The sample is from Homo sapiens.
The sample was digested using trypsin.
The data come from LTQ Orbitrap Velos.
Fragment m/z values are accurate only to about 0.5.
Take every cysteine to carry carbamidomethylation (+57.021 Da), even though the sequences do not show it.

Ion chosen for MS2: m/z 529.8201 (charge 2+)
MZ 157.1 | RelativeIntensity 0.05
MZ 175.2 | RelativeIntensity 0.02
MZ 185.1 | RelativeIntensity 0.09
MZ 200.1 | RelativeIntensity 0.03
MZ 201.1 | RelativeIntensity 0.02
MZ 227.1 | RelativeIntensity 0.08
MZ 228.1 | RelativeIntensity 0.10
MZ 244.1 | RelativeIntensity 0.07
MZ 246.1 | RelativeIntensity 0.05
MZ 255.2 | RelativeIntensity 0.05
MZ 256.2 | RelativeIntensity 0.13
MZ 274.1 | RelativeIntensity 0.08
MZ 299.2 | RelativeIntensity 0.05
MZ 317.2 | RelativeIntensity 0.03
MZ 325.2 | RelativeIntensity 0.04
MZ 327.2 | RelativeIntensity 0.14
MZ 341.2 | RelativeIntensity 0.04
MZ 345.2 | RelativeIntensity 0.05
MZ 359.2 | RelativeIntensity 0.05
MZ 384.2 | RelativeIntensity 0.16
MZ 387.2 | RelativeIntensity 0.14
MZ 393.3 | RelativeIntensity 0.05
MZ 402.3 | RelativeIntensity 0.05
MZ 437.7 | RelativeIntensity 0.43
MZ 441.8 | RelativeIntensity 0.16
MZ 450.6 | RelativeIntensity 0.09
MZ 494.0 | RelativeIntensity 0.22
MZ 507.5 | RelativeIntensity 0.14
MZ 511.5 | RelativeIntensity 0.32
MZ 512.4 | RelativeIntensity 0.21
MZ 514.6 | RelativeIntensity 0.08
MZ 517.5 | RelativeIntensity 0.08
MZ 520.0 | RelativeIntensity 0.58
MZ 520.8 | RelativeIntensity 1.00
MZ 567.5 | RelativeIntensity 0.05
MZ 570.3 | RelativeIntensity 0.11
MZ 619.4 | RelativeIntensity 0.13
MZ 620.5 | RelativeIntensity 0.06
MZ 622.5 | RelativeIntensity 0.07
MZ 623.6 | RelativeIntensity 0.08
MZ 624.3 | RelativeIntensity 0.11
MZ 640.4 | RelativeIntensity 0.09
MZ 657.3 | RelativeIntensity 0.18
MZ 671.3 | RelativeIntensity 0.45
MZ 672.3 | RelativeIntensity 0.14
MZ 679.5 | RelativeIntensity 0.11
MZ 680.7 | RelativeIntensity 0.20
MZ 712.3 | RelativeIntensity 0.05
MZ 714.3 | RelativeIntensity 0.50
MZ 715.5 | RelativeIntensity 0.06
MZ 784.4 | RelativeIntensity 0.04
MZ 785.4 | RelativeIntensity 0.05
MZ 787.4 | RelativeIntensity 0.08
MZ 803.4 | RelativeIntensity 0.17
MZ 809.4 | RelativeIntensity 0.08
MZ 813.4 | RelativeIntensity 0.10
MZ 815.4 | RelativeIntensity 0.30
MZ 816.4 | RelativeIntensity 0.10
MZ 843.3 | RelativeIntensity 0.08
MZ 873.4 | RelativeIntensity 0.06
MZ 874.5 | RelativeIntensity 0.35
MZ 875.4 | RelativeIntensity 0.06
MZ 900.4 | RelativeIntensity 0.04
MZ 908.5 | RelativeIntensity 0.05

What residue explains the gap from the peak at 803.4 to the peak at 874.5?
The two peaks differ by 71.1; this matches alanine (A), residue mass 71.0.

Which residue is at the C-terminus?
K, that is, lysine.

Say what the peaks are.
y3 +LEK(+4) = 393.3; y5 +DK(+4) = 640.4; y6 +Y = 803.4; y7 +A = 874.5; y7++ = 437.7; b2 +AL = 185.1; b3 +A = 256.2; b8 = 908.5; y6-H2O = 785.4; a2 = 157.1; a3 = 228.1; prec-H2O++ = 520.8; y7 M+1 = 875.4

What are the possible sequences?
ALAYDK(+4)LEK(+4) (prob. 99%)

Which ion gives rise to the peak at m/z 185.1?
m/z 185.1 is labelled b2, which refers to the first 2 residues (AL), charge 1+.

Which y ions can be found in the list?
y3, y5, y6 and y7.

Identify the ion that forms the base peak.
At m/z 520.8: prec-H2O++, corresponding to the whole peptide after loss of water.

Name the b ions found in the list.
b2, b3 and b8.